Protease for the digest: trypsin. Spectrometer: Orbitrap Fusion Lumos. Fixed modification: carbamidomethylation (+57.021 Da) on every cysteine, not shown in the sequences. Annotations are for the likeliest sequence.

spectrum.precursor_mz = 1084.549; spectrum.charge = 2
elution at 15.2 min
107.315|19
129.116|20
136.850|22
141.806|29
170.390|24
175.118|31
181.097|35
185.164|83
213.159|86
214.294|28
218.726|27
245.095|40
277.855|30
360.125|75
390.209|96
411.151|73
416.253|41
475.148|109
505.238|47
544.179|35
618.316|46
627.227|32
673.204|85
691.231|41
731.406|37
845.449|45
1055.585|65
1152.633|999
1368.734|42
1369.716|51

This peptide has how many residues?
The peptide has 19 residues.

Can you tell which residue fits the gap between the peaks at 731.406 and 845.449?
Spacing 114.043 -> asparagine (N), residue mass 114.043.

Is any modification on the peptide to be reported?
Yes; oxidation on M5.

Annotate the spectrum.
ion	m/z
y1	175.118
a2	185.164
b2	213.159
internal PM(+15.99)	245.095
y3	390.209
internal PM(+15.99)DD	475.148
y4	505.238
y5	618.316
y6	731.406
y7	845.449
y9	1055.585
y10	1152.633

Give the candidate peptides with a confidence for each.
LVLPM(+15.99)DDSEPPLNLLDNTR
Reliability: firm
Competing matches: none

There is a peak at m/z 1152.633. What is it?
m/z 1152.633 is labelled y10, which refers to the last 10 residues (PPLNLLDNTR), charge 1+.

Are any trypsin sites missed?
None were missed.

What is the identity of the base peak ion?
m/z 1152.633: y10, the last 10 residues (PPLNLLDNTR), charge 1+.

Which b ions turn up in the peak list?
b2.